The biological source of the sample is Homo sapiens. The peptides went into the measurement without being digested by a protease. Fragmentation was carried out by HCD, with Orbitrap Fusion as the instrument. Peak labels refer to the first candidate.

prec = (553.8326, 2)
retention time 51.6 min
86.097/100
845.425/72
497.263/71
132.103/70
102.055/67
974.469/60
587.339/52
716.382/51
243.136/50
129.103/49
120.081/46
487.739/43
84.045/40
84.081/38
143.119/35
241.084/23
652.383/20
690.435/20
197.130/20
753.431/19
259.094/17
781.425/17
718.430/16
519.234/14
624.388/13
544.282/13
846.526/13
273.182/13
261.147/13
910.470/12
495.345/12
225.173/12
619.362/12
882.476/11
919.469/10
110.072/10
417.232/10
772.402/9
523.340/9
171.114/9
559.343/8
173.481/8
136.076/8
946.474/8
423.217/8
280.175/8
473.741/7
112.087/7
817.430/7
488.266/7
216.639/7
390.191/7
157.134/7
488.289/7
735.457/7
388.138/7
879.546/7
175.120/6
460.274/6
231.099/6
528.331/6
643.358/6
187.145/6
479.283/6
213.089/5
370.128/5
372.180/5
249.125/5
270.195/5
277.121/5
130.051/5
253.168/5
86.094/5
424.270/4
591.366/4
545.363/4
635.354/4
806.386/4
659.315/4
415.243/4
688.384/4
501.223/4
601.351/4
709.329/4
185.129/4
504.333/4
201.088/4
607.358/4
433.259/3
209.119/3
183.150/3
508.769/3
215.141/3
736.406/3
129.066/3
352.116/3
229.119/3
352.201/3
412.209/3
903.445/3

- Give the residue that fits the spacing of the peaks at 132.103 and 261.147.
  Measured gap 129.044 versus residue mass 129.043: a match to glutamate (E).

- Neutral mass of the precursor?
  Result 1105.651 Da; calc: (m/z − 1.00728) × 2.

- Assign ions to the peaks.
  132.103 -> y1 +I | 261.147 -> y2 +E | 270.195 -> b2 +RL | 433.259 -> b3 +Y | 619.362 -> b5 +VS | 718.430 -> b6 +V | 846.526 -> b7 +K | 488.289 -> b8²⁺ +E | 243.136 -> y2-H2O | 253.168 -> b2-NH3 | 601.351 -> b5-H2O | 479.283 -> b8-H2O²⁺ | 591.366 -> a5 | 690.435 -> a6 | 84.045 -> imm E-H2O | 84.081 -> imm K-NH3 | 86.097 -> imm L/I | 102.055 -> imm E | 112.087 -> imm R-NH3 | 136.076 -> imm Y

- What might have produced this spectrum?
  * RLYVSVKEI (0.99)
Looks chimeric with: RLM[Oxidation]AVEEEL/2 at m/z 553.28, with 390.191 -> y3 | 417.232 -> b3 | 488.266 -> b4 | 519.234 -> y4 | 587.339 -> b5 | 716.382 -> b6 | 845.425 -> b7 | 974.469 -> b8